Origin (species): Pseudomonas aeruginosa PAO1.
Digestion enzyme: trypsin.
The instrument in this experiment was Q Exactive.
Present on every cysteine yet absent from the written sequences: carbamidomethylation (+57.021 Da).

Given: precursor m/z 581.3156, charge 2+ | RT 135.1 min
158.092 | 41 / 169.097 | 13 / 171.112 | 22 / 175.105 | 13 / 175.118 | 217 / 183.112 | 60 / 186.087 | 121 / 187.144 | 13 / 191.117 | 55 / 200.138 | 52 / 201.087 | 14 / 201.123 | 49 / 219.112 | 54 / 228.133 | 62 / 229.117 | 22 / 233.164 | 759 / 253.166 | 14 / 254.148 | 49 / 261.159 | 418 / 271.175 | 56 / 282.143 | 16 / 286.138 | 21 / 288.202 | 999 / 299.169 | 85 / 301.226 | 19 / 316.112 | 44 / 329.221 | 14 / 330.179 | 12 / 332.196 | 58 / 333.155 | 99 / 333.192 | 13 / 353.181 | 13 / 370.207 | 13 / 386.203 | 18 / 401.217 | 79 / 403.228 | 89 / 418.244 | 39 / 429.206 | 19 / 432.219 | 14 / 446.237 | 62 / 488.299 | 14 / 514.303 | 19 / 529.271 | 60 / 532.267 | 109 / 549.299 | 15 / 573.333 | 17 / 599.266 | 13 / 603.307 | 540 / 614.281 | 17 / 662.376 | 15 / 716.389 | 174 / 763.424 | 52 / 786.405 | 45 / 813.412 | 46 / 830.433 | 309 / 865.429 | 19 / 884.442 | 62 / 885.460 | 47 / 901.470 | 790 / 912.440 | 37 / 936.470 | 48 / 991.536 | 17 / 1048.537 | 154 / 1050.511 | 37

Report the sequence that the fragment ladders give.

Precursor at m/z 581.3156 and 2+, hence neutral mass 1160.617 Da.

y series, reading in from the C-terminus, initial value water plus a proton (19.018):
y1 175.118: +156.100 = R
y2 288.202: +113.084 = L/I
y3 403.228: +115.026 = D
y4 532.267: +129.039 = E
y5 603.307: +71.040 = A
y6 716.389: +113.082 = L/I
y7 830.433: +114.044 = N
y8 901.470: +71.037 = A
y9 1048.537: +147.067 = F
The last y ion falls 113.09 short of MH+, which corresponds to L/I

The b ions, taken from the N-terminus, build up from a proton (1.007):
b2 261.159: +260.152 = perhaps F + L/I (order unknown)
b3 332.196: +71.037 = A
b4 446.237: +114.041 = N

The assignment is LFANIAEDIR, and calculation gives its mass as 1160.619 Da. The mass differences alone cannot distinguish L from I.

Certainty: 99%
Marked peaks:
- y1-NH3, 158.092
- y1, 175.118
- internal-AN, 186.087
- internal-FA-CO, 191.117
- internal-NI-CO, 200.138
- internal-AE, 201.087
- internal-DI-CO, 201.123
- internal-FA, 219.112
- internal-NI, 228.133
- internal-DI, 229.117
- a2, 233.164
- b2, 261.159
- y2-NH3, 271.175
- y2, 288.202
- internal-ANI, 299.169
- internal-AED, 316.112
- b3, 332.196
- internal-FAN, 333.155
- internal-ANIA, 370.207
- y3-NH3, 386.203
- y3, 403.228
- a4, 418.244
- b4, 446.237
- y4, 532.267
- y5, 603.307
- y6, 716.389
- y7-NH3, 813.412
- y7, 830.433
- y8-NH3, 884.442
- y8, 901.470
- y9, 1048.537